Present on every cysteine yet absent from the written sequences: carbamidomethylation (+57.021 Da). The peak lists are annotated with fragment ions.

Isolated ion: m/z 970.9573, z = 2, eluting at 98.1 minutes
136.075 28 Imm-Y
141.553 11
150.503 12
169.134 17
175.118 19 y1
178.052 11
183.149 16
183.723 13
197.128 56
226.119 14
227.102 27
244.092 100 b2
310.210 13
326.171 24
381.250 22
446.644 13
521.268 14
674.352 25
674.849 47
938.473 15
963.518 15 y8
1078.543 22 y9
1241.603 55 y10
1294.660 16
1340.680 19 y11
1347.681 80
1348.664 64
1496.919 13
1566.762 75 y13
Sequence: DQMPEVYDQFVEIATR
Confidence: high
Monoisotopic mass: 1939.8986 Da; Precursor mass error: +0.8 ppm; Explained intensity: 39%; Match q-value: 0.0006

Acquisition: Sample conditions: organism: human gut metagenome; material: feces; clinical group: healthy; extract: protein fraction from sequential DNA/RNA/protein extraction, in-gel tryptic digest. Proteolytic enzyme: trypsin. The measurements were made on Q Exactive HF.